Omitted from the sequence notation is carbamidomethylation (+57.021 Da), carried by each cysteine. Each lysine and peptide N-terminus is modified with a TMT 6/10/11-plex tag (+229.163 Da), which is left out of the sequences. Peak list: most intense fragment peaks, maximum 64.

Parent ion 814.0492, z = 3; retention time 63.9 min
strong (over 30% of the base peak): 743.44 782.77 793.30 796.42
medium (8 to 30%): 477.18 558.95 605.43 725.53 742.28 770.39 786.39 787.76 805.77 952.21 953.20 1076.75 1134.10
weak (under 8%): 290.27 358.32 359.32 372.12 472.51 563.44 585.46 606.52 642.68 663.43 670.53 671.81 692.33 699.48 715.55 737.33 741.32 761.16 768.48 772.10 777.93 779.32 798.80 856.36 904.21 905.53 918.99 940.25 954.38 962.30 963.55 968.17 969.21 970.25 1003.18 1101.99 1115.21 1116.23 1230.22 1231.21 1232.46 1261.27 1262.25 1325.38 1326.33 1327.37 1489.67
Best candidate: M[Oxidation]ADELYNQDYPIHSVEDR
Conf.: 0.99
Runners-up: none
Monoisotopic mass: 2439.1215 Da; Mass error: +1.7 ppm; Share of listed intensity explained: 25%; Cleavages seen: 7 of 17; From protein: Glycine amidinotransferase, mitochondrial (GATM, P50440); Residues: 218-235; Stretches of unproven order: M1-E4, L5-D9, S14-E16, D17-R18
Peak identities: 290.27 (y2) | 477.18 (y8++) | 605.43 (y5) | 663.43 (b9++) | 692.33 (b4) | 742.28 (y6) | 793.30 (b11++) | 952.21 (y8)

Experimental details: The sample analysed here came from Homo sapiens. Sample conditions: run type: fraction series; material: hiPSC-derived pancreatic endocrine cells and adult pancreatic islets (mixed in TMT pool); extract: basic pH reversed-phase peptide fraction. Enzyme: trypsin. Instrument = Orbitrap Fusion; fragmentation = CID. Low-resolution MS/MS; allow 0.5 m/z on fragment masses.